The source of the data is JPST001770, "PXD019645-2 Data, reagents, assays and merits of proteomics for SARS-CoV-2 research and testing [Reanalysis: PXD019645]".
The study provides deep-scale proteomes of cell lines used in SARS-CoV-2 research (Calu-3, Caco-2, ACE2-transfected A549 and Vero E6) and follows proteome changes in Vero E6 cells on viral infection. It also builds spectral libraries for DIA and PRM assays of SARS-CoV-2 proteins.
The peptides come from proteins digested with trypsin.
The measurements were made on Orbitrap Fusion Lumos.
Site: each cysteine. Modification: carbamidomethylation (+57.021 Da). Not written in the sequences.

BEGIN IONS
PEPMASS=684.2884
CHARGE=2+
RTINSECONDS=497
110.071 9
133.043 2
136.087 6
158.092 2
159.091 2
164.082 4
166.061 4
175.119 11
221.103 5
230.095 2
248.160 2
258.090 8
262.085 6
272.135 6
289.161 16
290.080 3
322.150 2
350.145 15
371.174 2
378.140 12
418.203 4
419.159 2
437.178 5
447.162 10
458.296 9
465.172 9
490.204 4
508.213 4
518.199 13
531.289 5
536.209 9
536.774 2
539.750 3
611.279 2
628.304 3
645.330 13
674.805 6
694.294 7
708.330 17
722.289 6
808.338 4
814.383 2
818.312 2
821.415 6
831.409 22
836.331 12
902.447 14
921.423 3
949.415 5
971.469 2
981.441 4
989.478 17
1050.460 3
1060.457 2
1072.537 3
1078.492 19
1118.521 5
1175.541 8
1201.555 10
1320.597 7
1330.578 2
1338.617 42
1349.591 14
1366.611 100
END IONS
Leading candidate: CEPCLPYSADR
Match confidence: 0.90
Modifications: only the fixed ones
Calculated monoisotopic mass: 1366.5646 Da
Precursor mass error: -1.7 ppm
Share of listed intensity explained: 14%
Bonds covered: 6 of 10
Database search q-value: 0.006
Order not fixed by the main ion series: C1-E2, Y7-D10
Peaks accounted for:
* 1078.492 = y9+
* 708.330 = y6+
* 175.119 = y1+
* 262.085 = a2+
* 821.415 = y7+
* 272.135 = y2-H2O+
* 981.441 = y8+
* 539.750 = y9++
* 290.080 = b2+
* 158.092 = y1-NH3+
* 611.279 = y5+
* 133.043 = a1+